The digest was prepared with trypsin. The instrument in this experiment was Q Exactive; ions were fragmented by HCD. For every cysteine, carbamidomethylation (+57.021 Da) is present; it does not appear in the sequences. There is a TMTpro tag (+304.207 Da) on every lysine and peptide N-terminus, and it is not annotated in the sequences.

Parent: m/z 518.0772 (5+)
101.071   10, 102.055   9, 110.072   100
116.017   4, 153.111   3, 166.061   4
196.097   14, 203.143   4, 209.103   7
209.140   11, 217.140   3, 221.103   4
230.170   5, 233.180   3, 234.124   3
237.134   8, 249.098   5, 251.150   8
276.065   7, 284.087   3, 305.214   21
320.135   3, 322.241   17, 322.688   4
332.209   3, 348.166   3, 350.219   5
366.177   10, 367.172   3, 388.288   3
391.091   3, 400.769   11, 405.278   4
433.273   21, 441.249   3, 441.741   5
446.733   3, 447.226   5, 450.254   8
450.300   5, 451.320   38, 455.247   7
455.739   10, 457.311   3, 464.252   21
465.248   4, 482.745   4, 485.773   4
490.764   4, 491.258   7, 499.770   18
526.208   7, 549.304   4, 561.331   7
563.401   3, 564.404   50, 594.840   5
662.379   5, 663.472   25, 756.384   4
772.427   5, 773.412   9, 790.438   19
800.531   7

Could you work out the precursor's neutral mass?
2585.350 Da; that is (m/z − 1.00728) times 5.

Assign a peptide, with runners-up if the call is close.
QQTQHAVEGDCDIHVLK (0.99)

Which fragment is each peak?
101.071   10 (immonium Q), 102.055   9 (immonium E), 110.072   100 (immonium H)
116.017   4 (?), 153.111   3 (?), 166.061   4 (?)
196.097   14 (?), 203.143   4 (?), 209.103   7 (int HA)
209.140   11 (int HV-CO), 217.140   3 (?), 221.103   4 (?)
230.170   5 (?), 233.180   3 (?), 234.124   3 (?)
237.134   8 (int HV), 249.098   5 (?), 251.150   8 (int IH)
276.065   7 (int DC), 284.087   3 (?), 305.214   21 (tag ion)
320.135   3 (?), 322.241   17 (?), 322.688   4 (?)
332.209   3 (?), 348.166   3 (?), 350.219   5 (int IHV)
366.177   10 (int DIH), 367.172   3 (int TQH), 388.288   3 (?)
391.091   3 (int DCD), 400.769   11 (y4²⁺), 405.278   4 (a1)
433.273   21 (b1), 441.249   3 (?), 441.741   5 (?)
446.733   3 (?), 447.226   5 (?), 450.254   8 (?)
450.300   5 (?), 451.320   38 (y1), 455.247   7 (b5-H2O²⁺)
455.739   10 (b5-NH3²⁺), 457.311   3 (y5²⁺), 464.252   21 (b5²⁺)
465.248   4 (int DIHV), 482.745   4 (?), 485.773   4 (?)
490.764   4 (b6-H2O²⁺), 491.258   7 (b6-NH3²⁺), 499.770   18 (b6²⁺)
526.208   7 (int CDIH), 549.304   4 (b7²⁺), 561.331   7 (b2)
563.401   3 (?), 564.404   50 (y2), 594.840   5 (y7²⁺)
662.379   5 (b3), 663.472   25 (y3), 756.384   4 (?)
772.427   5 (b4-H2O), 773.412   9 (b4-NH3), 790.438   19 (b4)
800.531   7 (y4)

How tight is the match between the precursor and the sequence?
The mass error is -0.8 ppm, as the calculated m/z is 518.0776.

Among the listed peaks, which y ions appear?
y1, y2, y3, y4, y5 and y7.